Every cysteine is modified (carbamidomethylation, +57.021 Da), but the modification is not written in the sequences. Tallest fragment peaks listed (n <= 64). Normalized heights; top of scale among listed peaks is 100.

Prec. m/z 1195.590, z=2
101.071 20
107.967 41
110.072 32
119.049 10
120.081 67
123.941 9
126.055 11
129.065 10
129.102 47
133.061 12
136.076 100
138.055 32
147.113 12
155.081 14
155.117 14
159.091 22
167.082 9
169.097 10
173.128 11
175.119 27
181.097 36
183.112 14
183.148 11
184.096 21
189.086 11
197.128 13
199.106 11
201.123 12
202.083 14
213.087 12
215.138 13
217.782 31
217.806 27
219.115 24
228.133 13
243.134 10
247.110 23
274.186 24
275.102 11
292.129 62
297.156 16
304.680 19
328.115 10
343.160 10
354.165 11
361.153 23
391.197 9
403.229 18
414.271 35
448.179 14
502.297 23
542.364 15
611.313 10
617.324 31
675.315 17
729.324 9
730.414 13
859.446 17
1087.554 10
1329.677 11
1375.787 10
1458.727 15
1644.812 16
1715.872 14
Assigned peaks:
175.119 y_1 +R
274.186 y_2 +V
403.229 y_3 +E
502.297 y_4 +V
617.324 y_5 +D
730.414 y_6 +I
859.446 y_7 +E
1087.554 y_8 +K[Succinyl]
1329.677 y_10 +EL
1458.727 y_11 +E
1644.812 y_13 +SV
1715.872 y_14 +A
247.110 b_2 +M[Oxidation]V
361.153 b_3 +N
448.179 b_4 +S
675.315 b_6 +NL
183.112 b_2-64
297.156 b_3-64
611.313 b_6-64
729.324 b_7-17
219.115 a_2
Suggested sequence: M[Oxidation]VNSNLASVEELK[Succinyl]EIDVEVR (confidence 0.99)
Mods: oxidation on M1 and succinylation on K13 | Chemical formula: C100H168N26O39S | Monoisotopic mass: 2389.1683 Da | Intensity explained: 29% | Cleavages seen: 15 of 19 | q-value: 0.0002 | From protein: Pyruvate dehydrogenase E1 component subunit alpha, somatic form, mitochondrial (Pdha1, P35486) | Position in protein: 324-343 | Precursor neutral mass: 2389.165 Da | Order taken from the database: M1-V2, N5-L6, S8-V9, E11-L12

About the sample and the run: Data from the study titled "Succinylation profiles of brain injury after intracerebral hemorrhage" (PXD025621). The sample is from Mus musculus. Recorded for this sample: strain: C57BL/6; material: brain tissue; treatment: sham (saline injection); time: 3 days after surgery; extract: succinyllysine-enriched peptides. Peptides were generated by digestion with trypsin. Fragment spectra were generated by HCD and measured on Q Exactive HF.